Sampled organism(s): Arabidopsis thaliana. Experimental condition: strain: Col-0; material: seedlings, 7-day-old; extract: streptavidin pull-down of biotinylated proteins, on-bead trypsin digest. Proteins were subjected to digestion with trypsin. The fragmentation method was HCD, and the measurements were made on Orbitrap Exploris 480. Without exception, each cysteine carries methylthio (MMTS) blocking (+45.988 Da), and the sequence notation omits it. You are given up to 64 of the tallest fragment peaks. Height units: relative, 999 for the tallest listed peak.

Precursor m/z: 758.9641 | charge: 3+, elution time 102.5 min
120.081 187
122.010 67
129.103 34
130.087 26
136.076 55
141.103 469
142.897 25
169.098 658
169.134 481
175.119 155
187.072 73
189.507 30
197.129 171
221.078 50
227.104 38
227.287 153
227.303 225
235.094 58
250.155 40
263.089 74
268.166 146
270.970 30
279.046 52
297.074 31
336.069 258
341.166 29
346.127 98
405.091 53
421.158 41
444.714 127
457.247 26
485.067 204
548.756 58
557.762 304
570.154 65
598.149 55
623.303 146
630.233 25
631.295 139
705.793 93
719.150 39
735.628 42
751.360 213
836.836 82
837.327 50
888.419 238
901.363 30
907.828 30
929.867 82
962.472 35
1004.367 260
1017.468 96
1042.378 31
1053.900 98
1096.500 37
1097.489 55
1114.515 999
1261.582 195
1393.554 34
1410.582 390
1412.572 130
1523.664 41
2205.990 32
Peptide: APVCGECICFPEHQTCVVR [near certain]
Mods: only the fixed ones
Monoisotopic mass: 2273.8715 Da
Mass error: -0.4 ppm
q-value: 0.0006
Measured neutral mass: 2273.870 Da
Order not shown by the fragments: A1-P2, T15-V18
Fragment ions: immonium F at 120.081, a2 at 141.103, b2 at 169.098, internal PV-CO at 169.134, y1 at 175.119, internal GE at 187.072, internal PV at 197.129, internal PE at 227.104, internal CI-CO at 235.094, b3-H2O at 250.155, internal CI at 263.089, b3 at 268.166, internal EC at 279.046, internal CF at 297.074, internal CGE at 336.069, internal PVC at 346.127, y7 2+ at 444.714, internal CGEC at 485.067, y9-H2O 2+ at 548.756, y9 2+ at 557.762, y5 at 623.303, y10 2+ at 631.295, y11 2+ at 705.793, y6 at 751.360, y13 2+ at 836.836, y7 at 888.419, y14 2+ at 901.363, y15 2+ at 929.867, y16 2+ at 1004.367, y8 at 1017.468, b18-NH3 2+ at 1042.378, y17 2+ at 1053.900, y9-H2O at 1096.500, y9-NH3 at 1097.489, y9 at 1114.515, y10 at 1261.582, y11-NH3 at 1393.554, y11 at 1410.582, y12 at 1523.664